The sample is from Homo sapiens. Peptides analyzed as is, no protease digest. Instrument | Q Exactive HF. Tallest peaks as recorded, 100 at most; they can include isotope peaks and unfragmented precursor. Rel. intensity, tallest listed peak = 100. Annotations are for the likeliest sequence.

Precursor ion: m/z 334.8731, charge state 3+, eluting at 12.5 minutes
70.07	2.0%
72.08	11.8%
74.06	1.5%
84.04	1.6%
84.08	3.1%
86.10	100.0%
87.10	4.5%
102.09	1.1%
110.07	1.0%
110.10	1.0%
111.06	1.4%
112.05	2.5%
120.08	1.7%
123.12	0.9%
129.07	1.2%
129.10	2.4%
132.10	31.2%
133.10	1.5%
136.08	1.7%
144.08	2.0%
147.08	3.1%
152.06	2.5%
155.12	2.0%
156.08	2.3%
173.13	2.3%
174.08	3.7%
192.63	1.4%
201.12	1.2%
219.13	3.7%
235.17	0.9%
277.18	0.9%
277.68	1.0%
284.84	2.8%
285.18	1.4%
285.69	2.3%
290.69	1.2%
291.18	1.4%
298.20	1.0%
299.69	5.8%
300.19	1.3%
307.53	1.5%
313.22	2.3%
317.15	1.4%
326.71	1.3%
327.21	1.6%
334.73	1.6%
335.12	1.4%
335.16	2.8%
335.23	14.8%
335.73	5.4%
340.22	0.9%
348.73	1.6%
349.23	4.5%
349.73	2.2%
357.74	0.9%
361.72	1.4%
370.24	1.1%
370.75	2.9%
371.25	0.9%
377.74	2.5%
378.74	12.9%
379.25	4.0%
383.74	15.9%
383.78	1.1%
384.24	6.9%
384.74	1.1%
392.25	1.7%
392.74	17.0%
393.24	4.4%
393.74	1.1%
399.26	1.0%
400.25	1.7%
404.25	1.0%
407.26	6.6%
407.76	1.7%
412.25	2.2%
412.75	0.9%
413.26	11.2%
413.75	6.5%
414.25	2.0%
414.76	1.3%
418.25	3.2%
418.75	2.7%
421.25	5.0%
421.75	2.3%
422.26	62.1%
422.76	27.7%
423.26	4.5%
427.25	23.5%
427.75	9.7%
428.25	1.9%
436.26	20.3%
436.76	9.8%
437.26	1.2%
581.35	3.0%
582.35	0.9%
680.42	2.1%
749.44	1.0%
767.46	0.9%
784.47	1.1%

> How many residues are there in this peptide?
Peptide length = 9 residues.

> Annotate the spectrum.
imm(V) (72.08) | imm(T) (74.06) | imm(L/I) (86.10) | imm(L/I) isotope (87.10) | y1 (132.10) | y1 isotope (133.10) | b3++ (192.63) | y2-H2O (201.12) | y2 (219.13) | b5-H2O++ (290.69) | b5-NH3++ (291.18) | b5++ (299.69) | b5++ isotope (300.19) | b6-H2O++ (340.22) | b6++ (349.23) | b6++ isotope (349.73) | b7-H2O++ (383.74) | b7-H2O++ isotope (384.24) | b7-H2O++ 2nd isotope (384.74) | b7++ (392.74) | b7++ isotope (393.24) | b7++ 2nd isotope (393.74) | b8-H2O++ (427.25) | b8-H2O++ isotope (427.75) | b8-H2O++ 2nd isotope (428.25) | b8++ (436.26) | b8++ isotope (436.76) | b8++ 2nd isotope (437.26) | b5-NH3 (581.35) | b5-NH3 isotope (582.35) | b6-NH3 (680.42) | b7 (784.47)

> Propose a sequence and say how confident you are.
ARRLTVSSL
Certainty: 98%
Other contenders: n/a

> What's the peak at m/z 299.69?
That peak, m/z 299.69, is b5++: the first 5 residues (ARRLT), charge 2+.

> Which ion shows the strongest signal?
Assignment for m/z 86.10: imm(L/I), i.e. the immonium ion of leucine or isoleucine.